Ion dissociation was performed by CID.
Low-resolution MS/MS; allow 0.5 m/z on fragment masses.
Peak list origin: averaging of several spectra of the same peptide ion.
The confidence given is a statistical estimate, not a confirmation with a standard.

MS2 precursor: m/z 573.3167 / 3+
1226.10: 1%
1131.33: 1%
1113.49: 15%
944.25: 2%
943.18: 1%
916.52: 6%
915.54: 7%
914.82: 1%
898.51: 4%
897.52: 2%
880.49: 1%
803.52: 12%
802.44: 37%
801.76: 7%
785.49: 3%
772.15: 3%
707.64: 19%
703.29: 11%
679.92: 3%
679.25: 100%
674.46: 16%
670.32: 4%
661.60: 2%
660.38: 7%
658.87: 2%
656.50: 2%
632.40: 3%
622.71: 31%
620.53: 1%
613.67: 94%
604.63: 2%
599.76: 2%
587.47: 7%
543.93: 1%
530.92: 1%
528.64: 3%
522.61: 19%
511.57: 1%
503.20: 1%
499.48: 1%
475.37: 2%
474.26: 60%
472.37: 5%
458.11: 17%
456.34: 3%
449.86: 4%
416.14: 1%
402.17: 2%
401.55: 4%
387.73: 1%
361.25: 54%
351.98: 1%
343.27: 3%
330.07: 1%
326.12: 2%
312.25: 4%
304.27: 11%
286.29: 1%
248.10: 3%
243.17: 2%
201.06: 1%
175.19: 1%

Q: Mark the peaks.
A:
  304.27 y2 +ER
  361.25 y3 +G
  474.26 y4 +I
  587.47 y5 +I
  674.46 y6 +S
  402.17 y7^2 +E
  343.27 b1 +(tmt)-L
  632.40 b3 +C(cam)E
  703.29 b4 +A
  802.44 b5 +V
  915.54 b6 +L
  522.61 b7^2 +E
  622.71 b9^2 +SI
  679.25 b10^2 +I
  707.64 b11^2 +G
  456.34 y4-18
  656.50 y6-18
  898.51 y8-18

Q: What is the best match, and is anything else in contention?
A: (tmt)-LC(cam)EAVLESIIGER - almost certain, 99%